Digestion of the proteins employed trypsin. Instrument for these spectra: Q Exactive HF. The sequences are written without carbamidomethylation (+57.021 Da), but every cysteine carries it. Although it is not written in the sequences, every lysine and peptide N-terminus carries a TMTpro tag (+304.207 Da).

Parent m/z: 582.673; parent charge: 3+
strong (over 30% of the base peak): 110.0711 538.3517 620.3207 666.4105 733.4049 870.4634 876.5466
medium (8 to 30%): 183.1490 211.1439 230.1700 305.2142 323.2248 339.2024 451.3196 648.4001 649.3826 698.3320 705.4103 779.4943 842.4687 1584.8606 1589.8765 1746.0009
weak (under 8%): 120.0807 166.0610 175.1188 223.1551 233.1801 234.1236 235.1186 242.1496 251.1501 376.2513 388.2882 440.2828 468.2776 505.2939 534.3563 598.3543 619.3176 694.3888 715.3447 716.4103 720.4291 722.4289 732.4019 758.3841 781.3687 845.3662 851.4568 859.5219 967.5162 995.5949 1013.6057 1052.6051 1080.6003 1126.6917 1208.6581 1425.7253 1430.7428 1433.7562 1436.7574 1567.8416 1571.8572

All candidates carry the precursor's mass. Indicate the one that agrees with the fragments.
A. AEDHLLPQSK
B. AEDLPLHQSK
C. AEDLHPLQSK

C - AEDLHPLQSK.

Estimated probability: 99%
Explained peaks:
ion	m/z
H immonium	110.0711
b3	620.3207
b4	733.4049
y5	876.5466
b5	870.4634
y2	538.3517
y3	666.4105
y1	451.3196
a5	842.4687
internal PL-CO	183.1490
y4	779.4943
y3-NH3	649.3826
precursor	1746.0009
a4	705.4103
y3-H2O	648.4001
internal PL	211.1439
cleaved tag	305.2142
internal PLQ	339.2024
internal LH	251.1501
b1	376.2513
b2	505.2939
b6	967.5162
b7	1080.6003
y6-H2O	995.5949
a7	1052.6051
y5-NH3	859.5219
b8	1208.6581
y6	1013.6057
internal HP	235.1186
y7	1126.6917
internal LQ	242.1496
internal LH-CO	223.1551